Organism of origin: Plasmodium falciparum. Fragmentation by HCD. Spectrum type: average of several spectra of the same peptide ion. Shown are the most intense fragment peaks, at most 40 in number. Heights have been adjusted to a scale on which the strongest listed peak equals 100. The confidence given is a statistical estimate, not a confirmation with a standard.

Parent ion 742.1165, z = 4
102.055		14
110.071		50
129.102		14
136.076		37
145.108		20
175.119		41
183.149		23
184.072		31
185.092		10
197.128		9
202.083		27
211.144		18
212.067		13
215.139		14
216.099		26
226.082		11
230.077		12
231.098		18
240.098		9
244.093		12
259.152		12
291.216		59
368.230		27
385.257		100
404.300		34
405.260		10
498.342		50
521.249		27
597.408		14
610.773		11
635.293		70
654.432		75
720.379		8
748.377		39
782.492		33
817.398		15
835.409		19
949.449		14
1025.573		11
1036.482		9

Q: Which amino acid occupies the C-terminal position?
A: Arginine, written R.

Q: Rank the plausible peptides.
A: (+144.10)-NFDNLSNSNSQITEMTNEQGVIPLR, 0.99

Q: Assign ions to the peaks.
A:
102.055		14 [immonium E]
110.071		50 [unassigned]
129.102		14 [unassigned]
136.076		37 [unassigned]
145.108		20 [whole tag]
175.119		41 [y1]
183.149		23 [internal IP-CO]
184.072		31 [internal SN-H2O]
185.092		10 [unassigned]
197.128		9 [internal IT-H2O]
202.083		27 [internal SN]
211.144		18 [internal IP]
212.067		13 [unassigned]
215.139		14 [internal IT]
216.099		26 [internal SQ]
226.082		11 [internal NE-H2O]
230.077		12 [internal DN]
231.098		18 [internal TE]
240.098		9 [unassigned]
244.093		12 [internal NE]
259.152		12 [b1]
291.216		59 [unassigned]
368.230		27 [y3-NH3]
385.257		100 [y3]
404.300		34 [unassigned]
405.260		10 [unassigned]
498.342		50 [y4]
521.249		27 [b3]
597.408		14 [y5]
610.773		11 [unassigned]
635.293		70 [b4]
654.432		75 [y6]
720.379		8 [a5]
748.377		39 [b5]
782.492		33 [y7]
817.398		15 [b6-H2O]
835.409		19 [b6]
949.449		14 [b7]
1025.573		11 [y9]
1036.482		9 [b8]